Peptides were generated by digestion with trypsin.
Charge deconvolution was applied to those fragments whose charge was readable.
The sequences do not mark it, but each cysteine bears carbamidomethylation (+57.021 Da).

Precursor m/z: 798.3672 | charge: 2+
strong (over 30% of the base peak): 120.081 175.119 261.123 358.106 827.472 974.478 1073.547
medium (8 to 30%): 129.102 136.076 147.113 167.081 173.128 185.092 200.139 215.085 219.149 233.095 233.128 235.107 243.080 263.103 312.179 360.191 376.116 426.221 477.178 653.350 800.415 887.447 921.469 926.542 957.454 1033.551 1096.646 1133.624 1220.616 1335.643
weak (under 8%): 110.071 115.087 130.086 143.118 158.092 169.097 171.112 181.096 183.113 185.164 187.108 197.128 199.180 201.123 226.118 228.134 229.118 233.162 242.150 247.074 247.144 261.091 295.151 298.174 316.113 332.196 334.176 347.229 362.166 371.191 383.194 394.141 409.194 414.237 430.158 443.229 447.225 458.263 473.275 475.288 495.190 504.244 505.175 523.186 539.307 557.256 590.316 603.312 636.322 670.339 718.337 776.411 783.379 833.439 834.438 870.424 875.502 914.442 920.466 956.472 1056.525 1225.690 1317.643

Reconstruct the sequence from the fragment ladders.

At charge 2+, a precursor m/z of 798.3672 gives a neutral mass of 1594.720 Da.

y series from the C-terminal end, starting value H2O + H+ (19.018):
y1 175.119: +156.101 = R
y2 312.179: +137.060 = H
y3 426.221: +114.042 = N
y4 539.307: +113.086 = L/I
y5 653.350: +114.043 = N
y6 800.415: +147.065 = F
y7 887.447: +87.032 = S
y8 974.478: +87.031 = S
y9 1073.547: +99.069 = V
y10 1220.616: +147.069 = F
y11 1335.643: +115.027 = D
The last y ion falls 260.08 short of MH+, which corresponds to tentatively E + M, order unknown

b series, read from the N-terminus, starting from a proton (1.007):
b2 261.091: +260.084 = tentatively E + M, order unknown
b3 376.116: +115.025 = D
b4 523.186: +147.070 = F

So far the sequence reads {260.084}DFVSSFNLNHR, with masses in place of the unread parts. Any L could be I.

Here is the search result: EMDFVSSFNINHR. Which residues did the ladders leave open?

- EM: calculated 260.083, observed 260.084
Calculated mass 1594.720 Da; observed 1594.720 Da.

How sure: 99%
Fragment annotation: 175.119 [y1] | 312.179 [y2] | 426.221 [y3] | 539.307 [y4] | 653.350 [y5] | 800.415 [y6] | 887.447 [y7] | 974.478 [y8] | 1073.547 [y9] | 1220.616 [y10] | 1335.643 [y11] | 261.091 [b2] | 376.116 [b3] | 523.186 [b4] | 158.092 [y1-17] | 295.151 [y2-17] | 409.194 [y3-17] | 636.322 [y5-17] | 870.424 [y7-17] | 956.472 [y8-18] | 957.454 [y8-17] | 1056.525 [y9-17] | 1317.643 [y11-18] | 243.080 [b2-18] | 358.106 [b3-18] | 505.175 [b4-18] | 233.095 [a2] | 495.190 [a4] | 169.097 [VS-18 internal] | 187.108 [VS internal] | 200.139 [NI-28 internal] | 219.149 [FV-28 internal] | 228.134 [NI internal] | 235.107 [SF internal] | 247.074 [MD internal] | 247.144 [FV internal] | 263.103 [DF internal] | 334.176 [FVS internal] | 394.141 [MDF internal] | 110.071 [imm(H)] | 120.081 [imm(F)]